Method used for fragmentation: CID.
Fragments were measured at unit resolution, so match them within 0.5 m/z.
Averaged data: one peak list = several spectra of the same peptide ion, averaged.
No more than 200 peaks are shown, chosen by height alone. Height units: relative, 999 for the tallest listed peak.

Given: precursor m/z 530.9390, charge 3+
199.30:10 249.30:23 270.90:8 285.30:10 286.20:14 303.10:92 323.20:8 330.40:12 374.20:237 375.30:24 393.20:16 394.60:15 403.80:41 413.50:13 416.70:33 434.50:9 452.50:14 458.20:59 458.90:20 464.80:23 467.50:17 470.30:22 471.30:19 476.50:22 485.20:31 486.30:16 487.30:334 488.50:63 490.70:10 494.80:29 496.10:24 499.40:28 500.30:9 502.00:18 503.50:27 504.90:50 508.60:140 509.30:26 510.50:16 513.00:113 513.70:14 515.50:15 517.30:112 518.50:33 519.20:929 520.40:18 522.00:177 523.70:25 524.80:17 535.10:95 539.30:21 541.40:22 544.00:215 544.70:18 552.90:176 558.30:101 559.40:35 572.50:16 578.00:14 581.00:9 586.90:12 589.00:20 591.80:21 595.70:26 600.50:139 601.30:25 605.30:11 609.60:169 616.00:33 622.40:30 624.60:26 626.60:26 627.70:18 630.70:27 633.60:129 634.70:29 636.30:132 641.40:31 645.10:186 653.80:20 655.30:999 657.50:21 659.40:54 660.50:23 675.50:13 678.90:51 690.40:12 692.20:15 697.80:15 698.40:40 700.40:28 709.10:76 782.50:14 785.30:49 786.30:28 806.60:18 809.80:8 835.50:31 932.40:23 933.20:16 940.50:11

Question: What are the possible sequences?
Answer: EHLNGAYFTAIAQR
Reliability: almost certain
Other possibilities: n/a

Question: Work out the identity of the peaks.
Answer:
y2+	303.10
y3+	374.20
y4+	487.30
y5+	558.30
y6+	659.40
y7++	403.80
y8++	485.20
b6+	622.40
b7+	785.30
b8+	932.40
b9++	517.30
b10++	552.90
b11++	609.60
b12++	645.10
y4-NH3+	470.30
y6-H2O+	641.40
b10-H2O++	544.00
b11-H2O++	600.50
b12-NH3++ or b12-H2O++	636.30
y3+ isotope	375.30
y5+ isotope	559.40
y6+ isotope	660.50
b7+ isotope	786.30

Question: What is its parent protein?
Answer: Uncharacterized oxidoreductase C736.13 (SPCC736.13, O74959), residues 293 to 306.

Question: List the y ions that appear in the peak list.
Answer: y2, y3, y4, y5, y6, y7 and y8.

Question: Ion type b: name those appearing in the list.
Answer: b6, b7, b8, b9, b10, b11 and b12.